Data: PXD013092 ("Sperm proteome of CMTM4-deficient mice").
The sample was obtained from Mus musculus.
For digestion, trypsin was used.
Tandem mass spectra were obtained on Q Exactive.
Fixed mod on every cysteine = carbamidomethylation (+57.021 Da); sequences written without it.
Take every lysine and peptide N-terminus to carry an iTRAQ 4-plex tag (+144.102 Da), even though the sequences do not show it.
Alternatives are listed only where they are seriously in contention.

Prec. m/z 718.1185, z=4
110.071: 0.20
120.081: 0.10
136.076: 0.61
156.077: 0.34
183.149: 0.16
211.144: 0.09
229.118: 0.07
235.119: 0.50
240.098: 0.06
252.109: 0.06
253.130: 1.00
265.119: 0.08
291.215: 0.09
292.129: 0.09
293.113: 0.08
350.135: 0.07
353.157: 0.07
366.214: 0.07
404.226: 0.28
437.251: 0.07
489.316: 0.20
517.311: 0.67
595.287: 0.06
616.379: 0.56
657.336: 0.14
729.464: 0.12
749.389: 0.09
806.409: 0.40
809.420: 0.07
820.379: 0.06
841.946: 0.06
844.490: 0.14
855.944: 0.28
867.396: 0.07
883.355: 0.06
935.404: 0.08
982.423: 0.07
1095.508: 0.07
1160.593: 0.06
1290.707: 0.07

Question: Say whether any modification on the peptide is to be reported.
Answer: The answer is no.

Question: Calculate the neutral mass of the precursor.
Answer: Take the m/z, subtract 1.00728, multiply what remains by 4, and you get 2868.445 Da.

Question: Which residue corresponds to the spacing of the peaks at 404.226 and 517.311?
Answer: The peaks are 113.085 apart, matching leucine or isoleucine (L/I) with residue mass 113.084.

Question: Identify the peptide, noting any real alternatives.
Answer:
1. TTGIVLDSGDGVTHNVPIYEGYALPH [99%]

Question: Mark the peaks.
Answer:
156.077  y1
253.130  y2
366.214  y3
437.251  y4
657.336  y6
404.226  b3
517.311  b4
616.379  b5
729.464  b6
844.490  b7
1160.593  b11
749.389  b14²⁺
806.409  b15²⁺
855.944  b16²⁺
235.119  y2-H2O
489.316  a4
183.149  PI-CO internal
211.144  PI internal
229.118  LD internal
252.109  HN internal
265.119  YE-CO internal
292.129  GYA internal
293.113  YE internal
350.135  YEG internal
353.157  THN internal
110.071  imm H
136.076  imm Y

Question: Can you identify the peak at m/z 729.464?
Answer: The ion observed at m/z 729.464 is b6. It represents the first 6 residues (TTGIVL), charge 1+.

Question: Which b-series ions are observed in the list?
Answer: b3, b4, b5, b6, b7, b11, b14, b15 and b16.

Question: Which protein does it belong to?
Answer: Actin, alpha skeletal muscle (Acta1, P68134), residues 150 to 175; the same sequence is also encoded elsewhere (other genes: 4).